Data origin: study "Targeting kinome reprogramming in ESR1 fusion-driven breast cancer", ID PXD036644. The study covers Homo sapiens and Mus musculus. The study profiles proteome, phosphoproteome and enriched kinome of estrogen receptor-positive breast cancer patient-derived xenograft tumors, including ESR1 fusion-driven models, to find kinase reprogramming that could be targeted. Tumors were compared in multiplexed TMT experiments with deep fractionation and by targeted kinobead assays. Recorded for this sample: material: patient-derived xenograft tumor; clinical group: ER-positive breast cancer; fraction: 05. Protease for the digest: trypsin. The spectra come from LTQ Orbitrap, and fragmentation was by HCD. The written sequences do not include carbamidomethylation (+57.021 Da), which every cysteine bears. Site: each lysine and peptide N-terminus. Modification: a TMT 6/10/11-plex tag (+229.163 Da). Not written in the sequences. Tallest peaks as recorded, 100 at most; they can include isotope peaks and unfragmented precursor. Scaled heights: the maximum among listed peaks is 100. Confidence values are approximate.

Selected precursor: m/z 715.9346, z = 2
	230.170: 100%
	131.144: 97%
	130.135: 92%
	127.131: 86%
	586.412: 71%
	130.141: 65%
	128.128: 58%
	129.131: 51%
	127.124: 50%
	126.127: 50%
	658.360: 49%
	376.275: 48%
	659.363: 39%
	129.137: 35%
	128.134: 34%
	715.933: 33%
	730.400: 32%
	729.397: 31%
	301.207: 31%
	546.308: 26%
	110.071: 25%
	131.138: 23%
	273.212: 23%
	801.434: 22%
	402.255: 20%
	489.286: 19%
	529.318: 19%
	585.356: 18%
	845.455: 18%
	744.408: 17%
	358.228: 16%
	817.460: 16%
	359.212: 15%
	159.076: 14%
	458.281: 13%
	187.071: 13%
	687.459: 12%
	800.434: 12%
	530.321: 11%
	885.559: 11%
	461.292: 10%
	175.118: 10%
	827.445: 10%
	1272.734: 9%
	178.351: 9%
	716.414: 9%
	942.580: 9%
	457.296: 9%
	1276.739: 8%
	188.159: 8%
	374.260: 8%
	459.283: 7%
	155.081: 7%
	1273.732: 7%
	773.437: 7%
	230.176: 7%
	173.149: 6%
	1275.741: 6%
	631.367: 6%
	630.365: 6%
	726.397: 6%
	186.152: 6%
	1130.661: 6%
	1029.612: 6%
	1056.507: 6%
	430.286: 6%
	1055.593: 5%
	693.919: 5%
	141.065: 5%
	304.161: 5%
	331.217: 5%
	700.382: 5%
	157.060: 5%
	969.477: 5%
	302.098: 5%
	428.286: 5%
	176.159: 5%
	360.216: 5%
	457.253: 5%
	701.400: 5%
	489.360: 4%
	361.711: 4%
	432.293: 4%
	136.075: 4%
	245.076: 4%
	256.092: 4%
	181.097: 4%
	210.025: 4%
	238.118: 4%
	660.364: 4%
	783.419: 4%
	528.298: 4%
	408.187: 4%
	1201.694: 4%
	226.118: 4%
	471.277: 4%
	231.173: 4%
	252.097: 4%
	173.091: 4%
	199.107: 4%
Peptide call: ATSGPTTPLK
Match confidence: 99%
Monoisotopic mass: 1429.8546 Da
Intensity explained: 67%
Bonds covered: 8 of 9
Protein's organism: Homo sapiens
Precursor neutral mass: 1429.855 Da
Fragment assignments:
- tag reporter, 126.127
- tag reporter, 127.124
- tag reporter, 127.131
- tag reporter, 128.128
- tag reporter, 128.134
- tag reporter, 129.131
- tag reporter, 129.137
- tag reporter, 130.135
- tag reporter, 130.141
- tag reporter, 131.138
- tag reporter, 131.144
- intact tag, 230.170
- intact tag iso1, 231.173
- a1, 273.212
- b1, 301.207
- a2, 374.260
- y1, 376.275
- b2, 402.255
- a3, 461.292
- b3-H2O, 471.277
- b3, 489.286
- y2, 489.360
- b4-H2O, 528.298
- b4, 546.308
- y3, 586.412
- y4, 687.459
- prec^2, 715.933
- a6, 716.414
- b6-H2O, 726.397
- b6, 744.408
- a7, 817.460
- b7-H2O, 827.445
- b7, 845.455
- y6, 885.559
- y7, 942.580
- y8, 1029.612
- b9, 1055.593
- y9, 1130.661